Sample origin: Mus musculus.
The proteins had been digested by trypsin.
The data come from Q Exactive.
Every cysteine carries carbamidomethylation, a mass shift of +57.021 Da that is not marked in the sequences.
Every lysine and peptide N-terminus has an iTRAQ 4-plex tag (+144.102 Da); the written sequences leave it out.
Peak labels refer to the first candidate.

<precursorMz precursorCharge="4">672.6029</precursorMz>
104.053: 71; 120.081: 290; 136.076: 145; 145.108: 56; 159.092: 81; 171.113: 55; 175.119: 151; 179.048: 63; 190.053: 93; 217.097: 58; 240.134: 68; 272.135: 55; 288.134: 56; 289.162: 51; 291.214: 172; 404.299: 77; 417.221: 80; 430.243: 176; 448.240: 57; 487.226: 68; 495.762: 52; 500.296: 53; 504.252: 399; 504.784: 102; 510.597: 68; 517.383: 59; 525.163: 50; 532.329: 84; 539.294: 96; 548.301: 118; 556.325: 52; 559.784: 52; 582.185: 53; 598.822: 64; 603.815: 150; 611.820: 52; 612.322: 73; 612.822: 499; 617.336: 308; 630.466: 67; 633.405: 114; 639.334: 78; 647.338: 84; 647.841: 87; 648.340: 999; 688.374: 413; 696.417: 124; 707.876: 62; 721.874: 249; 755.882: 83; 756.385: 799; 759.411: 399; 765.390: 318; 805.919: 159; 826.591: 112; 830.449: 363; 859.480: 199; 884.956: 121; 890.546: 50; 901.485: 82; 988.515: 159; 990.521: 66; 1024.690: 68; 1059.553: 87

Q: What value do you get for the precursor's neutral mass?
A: Evaluating 4 × (m/z − 1.00728) gives 2686.382 Da.

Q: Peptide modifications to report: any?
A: Yes, this peptide carries deamidation on N2.

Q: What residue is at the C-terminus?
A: It is arginine (R).

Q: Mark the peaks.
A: 120.081 = immonium F | 145.108 = whole tag | 171.113 = internal VA | 175.119 = y1 | 272.135 = y2-NH3 | 289.162 = y2 | 417.221 = y3 | 448.240 = b5^2 | 487.226 = y4-NH3 | 504.252 = y4 | 504.784 = b6^2 | 532.329 = b2 | 539.294 = b7-H2O^2 | 548.301 = b7^2 | 603.815 = b8-H2O^2 | 612.822 = b8^2 | 617.336 = y5 | 639.334 = b9-H2O^2 | 648.340 = b9^2 | 688.374 = y6 | 721.874 = b10^2 | 756.385 = b11-H2O^2 | 759.411 = y7 | 765.390 = b11^2 | 805.919 = b12-H2O^2 | 830.449 = y8 | 884.956 = b14-H2O^2 | 901.485 = y9 | 988.515 = y10 | 1059.553 = y11

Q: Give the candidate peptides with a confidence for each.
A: KN(deam)FESLSEAFSVASAAAALSQNR
Posterior probability: 98%
Other candidates: n/a

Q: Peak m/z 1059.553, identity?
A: The signal at m/z 1059.553 is annotated y11: the last 11 residues (ASAAAALSQNR), charge 1+.

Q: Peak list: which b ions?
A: b2, b5, b6, b7, b8, b9, b10 and b11.

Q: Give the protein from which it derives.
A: Dolichyl-diphosphooligosaccharide--protein glycosyltransferase subunit 2 (Rpn2, Q9DBG6), residues 244 to 266.